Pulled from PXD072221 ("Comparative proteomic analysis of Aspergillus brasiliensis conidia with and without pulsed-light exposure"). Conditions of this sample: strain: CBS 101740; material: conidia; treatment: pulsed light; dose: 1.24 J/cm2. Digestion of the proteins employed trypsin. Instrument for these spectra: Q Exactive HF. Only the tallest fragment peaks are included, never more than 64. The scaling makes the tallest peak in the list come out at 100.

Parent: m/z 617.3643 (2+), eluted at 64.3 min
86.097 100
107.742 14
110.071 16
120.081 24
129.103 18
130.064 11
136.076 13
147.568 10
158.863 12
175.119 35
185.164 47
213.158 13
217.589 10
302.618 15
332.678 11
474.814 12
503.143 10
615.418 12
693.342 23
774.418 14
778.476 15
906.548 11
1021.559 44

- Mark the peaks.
  m/z 175.12: y1 +R
m/z 615.42: y5
m/z 778.48: y6 +Y
m/z 906.55: y7 +Q
m/z 1021.56: y8 +D
m/z 213.16: b2 +LV
m/z 185.16: a2
m/z 86.10: Imm-L/I
m/z 136.08: Imm-Y

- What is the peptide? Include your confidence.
  1) LVDQYTILLR | confident

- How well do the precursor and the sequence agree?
  Theory gives m/z 617.3637; the error is then +1.0 ppm.

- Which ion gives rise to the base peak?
  The ion at m/z 86.097 is Imm-L/I, corresponding to the immonium ion of leucine or isoleucine.

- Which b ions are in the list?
  b2.